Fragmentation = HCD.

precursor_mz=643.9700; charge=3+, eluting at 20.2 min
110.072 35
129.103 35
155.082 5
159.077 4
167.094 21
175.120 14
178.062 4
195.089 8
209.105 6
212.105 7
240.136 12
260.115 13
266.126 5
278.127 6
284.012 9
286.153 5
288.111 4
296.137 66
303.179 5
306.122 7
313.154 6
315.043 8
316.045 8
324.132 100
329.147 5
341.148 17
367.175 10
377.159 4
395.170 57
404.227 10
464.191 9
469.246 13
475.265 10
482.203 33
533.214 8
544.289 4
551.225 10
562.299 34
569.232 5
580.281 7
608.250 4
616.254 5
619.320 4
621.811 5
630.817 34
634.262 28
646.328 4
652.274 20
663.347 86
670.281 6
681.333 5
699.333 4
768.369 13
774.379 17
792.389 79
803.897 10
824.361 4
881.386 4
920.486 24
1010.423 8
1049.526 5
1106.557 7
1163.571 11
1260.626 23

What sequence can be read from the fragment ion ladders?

Charge 3+ and m/z 643.9700 put the neutral mass of the precursor at 1928.888 Da.

y ions: C-terminus first, starting mass water plus a proton (19.018):
y1 175.120: +156.102 = R
y2 303.179: +128.059 = Q
y3 404.227: +101.048 = T
y4 475.265: +71.038 = A
y5 562.299: +87.034 = S
y6 663.347: +101.048 = T
y7 792.389: +129.042 = E
y8 920.486: +128.097 = K
y9 1049.526: +129.040 = E
y10 1106.557: +57.031 = G
y11 1163.571: +57.014 = G
y12 1260.626: +97.055 = P
Going from the last y ion to the whole peptide (MH+): 669.27 = residues not identified by this step

b-ion series, N-terminus onward, starting at 1.007 (a proton):
b ion 324.132: +323.125 = a gap that may be H + W (this step gives no order)
b ion 395.170: +71.038 = A
b ion 482.203: +87.033 = S
b ion 569.232: +87.029 = S
b ion 670.281: +101.049 = T
b ion 824.361: +154.080 = a gap that may be G + P (this step gives no order)
b ion 881.386: +57.025 = G
b ion 1010.423: +129.037 = E

Sequence with mass gaps: (323.125 Da)ASSTPGGEKETSATQR.

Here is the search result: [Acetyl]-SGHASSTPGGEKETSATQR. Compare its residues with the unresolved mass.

323.125 = [Acetyl]-SGH (calculated 323.123)
Calculated mass 1928.882 Da; observed 1928.888 Da.

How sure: 0.99
Matched peaks:
324.132 → b3
663.347 → y6
792.389 → y7
296.137 → a3
395.170 → b4
110.072 → imm H
562.299 → y5
630.817 → y12^2+
482.203 → b5
920.486 → y8
1260.626 → y12
167.094 → internal GH-28
652.274 → b7-18
774.379 → y7-18
341.148 → internal PGGE
175.120 → y1
768.369 → y15^2+
469.246 → internal PGGEK
1163.571 → y11
475.265 → y4
404.227 → y3
803.897 → y16^2+
551.225 → b6-18
367.175 → a4
464.191 → b5-18
195.089 → internal GH
1010.423 → b11
212.105 → internal PGG
1106.557 → y10
306.122 → b3-18
209.105 → internal HA
670.281 → b7
313.154 → internal TPGG
621.811 → y12-18^2+
155.082 → internal PG
286.153 → y2-17
1049.526 → y9
266.126 → internal GHA
303.179 → y2
569.232 → b6
824.361 → b9
881.386 → b10
377.159 → b4-18
159.077 → a2
544.289 → y5-18